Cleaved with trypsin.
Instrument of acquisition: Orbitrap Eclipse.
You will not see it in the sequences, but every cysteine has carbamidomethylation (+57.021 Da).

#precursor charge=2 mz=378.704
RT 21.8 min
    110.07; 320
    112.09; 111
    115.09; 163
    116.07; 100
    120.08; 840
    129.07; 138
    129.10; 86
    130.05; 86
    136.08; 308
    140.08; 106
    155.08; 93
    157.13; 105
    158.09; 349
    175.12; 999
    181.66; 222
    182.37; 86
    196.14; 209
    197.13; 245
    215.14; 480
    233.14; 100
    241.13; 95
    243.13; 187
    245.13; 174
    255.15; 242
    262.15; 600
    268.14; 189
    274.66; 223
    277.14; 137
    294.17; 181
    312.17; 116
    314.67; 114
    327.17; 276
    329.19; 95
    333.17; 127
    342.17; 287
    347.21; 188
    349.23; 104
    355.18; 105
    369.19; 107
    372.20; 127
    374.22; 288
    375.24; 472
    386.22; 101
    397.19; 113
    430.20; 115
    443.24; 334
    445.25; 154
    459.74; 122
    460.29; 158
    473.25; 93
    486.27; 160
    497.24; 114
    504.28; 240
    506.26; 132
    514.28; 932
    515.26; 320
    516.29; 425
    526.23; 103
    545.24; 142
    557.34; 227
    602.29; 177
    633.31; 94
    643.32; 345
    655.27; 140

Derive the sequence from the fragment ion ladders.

In neutral form, the 2+ precursor at m/z 378.704 has a mass of 755.393 Da.

y-ion ladder, read starting at the C-terminus, from H2O plus a proton (19.018):
y1 175.12: +156.10 = R
y3 329.19: +154.07 = possibly G + P (order not shown)
y4 386.22: +57.03 = G
y5 443.24: +57.02 = G
y6 514.28: +71.04 = A
y7 643.32: +129.04 = E
Spacing between the final y ion and MH+: 113.08 = L/I

From these steps alone: LEAGG{154.07}R. Each L may be isoleucine.

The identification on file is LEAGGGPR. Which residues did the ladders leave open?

GP accounts for the 154.07 gap (calc. 154.074).
The peptide's calculated mass is 755.393 Da.

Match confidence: 99%
Identified fragments:
112.09  immonium R-NH3
158.09  y1-NH3
175.12  y1
215.14  a2
243.13  b2
255.15  y2-NH3
312.17  y3-NH3
329.19  y3
369.19  y4-NH3
386.22  y4
443.24  y5
497.24  y6-NH3
514.28  y6
643.32  y7